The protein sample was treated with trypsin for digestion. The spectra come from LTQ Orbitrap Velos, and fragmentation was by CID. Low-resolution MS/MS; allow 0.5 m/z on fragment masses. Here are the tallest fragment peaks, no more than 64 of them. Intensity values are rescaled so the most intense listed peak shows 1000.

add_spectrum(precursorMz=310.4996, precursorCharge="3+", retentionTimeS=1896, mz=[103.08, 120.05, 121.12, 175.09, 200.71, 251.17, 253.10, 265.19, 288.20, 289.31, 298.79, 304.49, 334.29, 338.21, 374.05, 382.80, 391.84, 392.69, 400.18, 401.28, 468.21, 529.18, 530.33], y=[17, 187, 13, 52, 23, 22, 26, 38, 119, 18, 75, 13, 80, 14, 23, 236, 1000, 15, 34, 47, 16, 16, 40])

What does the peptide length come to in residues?
7 residues in total.

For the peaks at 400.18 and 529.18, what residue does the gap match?
Difference 129.00, in line with glutamate (E) (residue mass 129.04).

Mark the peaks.
120.05 is immonium F | 175.09 is y1 | 200.71 is b3(2+) | 265.19 is b4(2+) | 288.20 is y2 | 400.18 is b3 | 401.28 is y3 | 529.18 is b4 | 530.33 is y4

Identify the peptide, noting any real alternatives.
#1 HFDEILR, 98%

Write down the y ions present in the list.
y1, y2, y3 and y4.

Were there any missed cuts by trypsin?
No, none.

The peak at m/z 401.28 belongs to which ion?
m/z 401.28 is labelled y3, which refers to the last 3 residues (ILR), charge 1+.

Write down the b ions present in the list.
b3 and b4.